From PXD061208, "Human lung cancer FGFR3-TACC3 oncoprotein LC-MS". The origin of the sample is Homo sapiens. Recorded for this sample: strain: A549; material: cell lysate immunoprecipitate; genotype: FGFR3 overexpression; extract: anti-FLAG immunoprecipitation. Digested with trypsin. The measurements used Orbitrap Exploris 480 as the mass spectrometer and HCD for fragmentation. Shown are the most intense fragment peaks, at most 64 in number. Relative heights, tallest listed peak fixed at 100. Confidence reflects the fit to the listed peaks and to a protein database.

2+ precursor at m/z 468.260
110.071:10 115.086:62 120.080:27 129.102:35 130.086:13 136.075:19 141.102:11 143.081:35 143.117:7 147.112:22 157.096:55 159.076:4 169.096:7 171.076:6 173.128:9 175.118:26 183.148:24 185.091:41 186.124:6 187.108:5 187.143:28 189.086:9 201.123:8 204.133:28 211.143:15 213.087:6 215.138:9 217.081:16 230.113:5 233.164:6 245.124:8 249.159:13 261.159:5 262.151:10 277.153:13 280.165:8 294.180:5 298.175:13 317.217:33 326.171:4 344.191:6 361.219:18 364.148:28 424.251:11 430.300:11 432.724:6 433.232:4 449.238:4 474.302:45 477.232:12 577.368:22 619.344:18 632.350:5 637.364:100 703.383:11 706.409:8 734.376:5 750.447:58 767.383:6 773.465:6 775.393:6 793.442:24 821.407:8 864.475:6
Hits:
- AASEFILGK (prob. 0.99)
Mods: none; Molecular formula: C43H70N10O13; Monoisotopic mass: 934.5124 Da; Bond coverage: 8 of 8; Precursor neutral mass: 934.505 Da
Peak labels: a2 115.086, b2 143.081, y1-18 129.102, y3 317.217, int(SEF) 364.148, y2 204.133, imm. F 120.080, y7 793.442, y1 147.112, y5 577.368, y1-17 130.086, int(SEFI) 477.232, y4 430.300, y6 706.409, y8 864.475, y2-18 186.124, b3 230.113, y2-17 187.108